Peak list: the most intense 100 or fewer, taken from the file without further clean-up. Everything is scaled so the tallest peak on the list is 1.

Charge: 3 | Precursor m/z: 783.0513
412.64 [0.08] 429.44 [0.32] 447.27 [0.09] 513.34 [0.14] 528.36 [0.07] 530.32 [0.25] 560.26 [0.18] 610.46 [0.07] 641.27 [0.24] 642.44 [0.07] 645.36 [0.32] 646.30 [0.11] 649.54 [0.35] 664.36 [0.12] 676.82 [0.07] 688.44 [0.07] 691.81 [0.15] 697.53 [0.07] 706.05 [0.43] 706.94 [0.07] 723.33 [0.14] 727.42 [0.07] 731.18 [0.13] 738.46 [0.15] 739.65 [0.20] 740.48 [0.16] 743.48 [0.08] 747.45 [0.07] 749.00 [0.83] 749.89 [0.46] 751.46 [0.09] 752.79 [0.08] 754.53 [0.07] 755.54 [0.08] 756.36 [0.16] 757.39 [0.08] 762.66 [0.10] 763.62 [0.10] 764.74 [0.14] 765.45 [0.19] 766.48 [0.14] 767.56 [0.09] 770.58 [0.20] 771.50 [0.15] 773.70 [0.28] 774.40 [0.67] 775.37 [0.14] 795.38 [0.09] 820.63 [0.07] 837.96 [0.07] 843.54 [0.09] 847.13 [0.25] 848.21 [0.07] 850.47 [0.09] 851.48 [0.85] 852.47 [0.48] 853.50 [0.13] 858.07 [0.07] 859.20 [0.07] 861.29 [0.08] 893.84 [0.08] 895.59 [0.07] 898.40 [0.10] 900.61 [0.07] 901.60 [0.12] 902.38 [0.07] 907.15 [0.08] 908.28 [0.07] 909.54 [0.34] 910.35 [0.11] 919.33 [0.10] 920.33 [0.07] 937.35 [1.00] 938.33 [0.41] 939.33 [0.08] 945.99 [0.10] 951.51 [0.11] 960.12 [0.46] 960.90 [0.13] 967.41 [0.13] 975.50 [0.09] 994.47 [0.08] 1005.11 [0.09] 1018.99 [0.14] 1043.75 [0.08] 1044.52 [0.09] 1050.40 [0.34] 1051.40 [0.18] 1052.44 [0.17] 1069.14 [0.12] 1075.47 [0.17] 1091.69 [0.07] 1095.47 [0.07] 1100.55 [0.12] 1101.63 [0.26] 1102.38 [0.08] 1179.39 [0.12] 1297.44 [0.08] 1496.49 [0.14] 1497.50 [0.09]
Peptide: PIKVGDQIPC[Methylthio]AELYEDTPANK (prob. 0.99)
Explained intensity: 48% | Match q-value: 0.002 | Protein match: Peroxiredoxin-5 (BEMITA_LOCUS13945, A0A9P0AQ96) | Measured neutral mass: 2346.132 Da | Peptide ends: one end was not made by the enzyme | Order not fixed by the main ion series: P1-I2, V4-D6, P9-E12, P18-K21
Fragment matches:
m/z 429.44: y4
m/z 530.32: y5
m/z 645.36: y6
m/z 774.40: y7
m/z 937.35: y8
m/z 1050.40: y9
m/z 749.00: y13 2+
m/z 1005.11: y18 2+
m/z 1069.14: y19 2+
m/z 610.46: b6
m/z 738.46: b7
m/z 851.48: b8
m/z 649.54: b12 2+
m/z 706.05: b13 2+
m/z 909.54: b16 2+
m/z 960.12: b17 2+
m/z 756.36: y7-H2O
m/z 900.61: b16-H2O 2+
m/z 646.30: y6 M+1
m/z 775.37: y7 M+1
m/z 852.47: b8 M+1
m/z 938.33: y8 M+1
m/z 1051.40: y9 M+1

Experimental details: Sample origin: Bemisia tabaci. Conditions of this sample: material: whole adult insects; medium: cotton seedlings. Protease for the digest: trypsin. Note that the instrument was LTQ Orbitrap Velos. Low-resolution MS/MS; allow 0.5 m/z on fragment masses.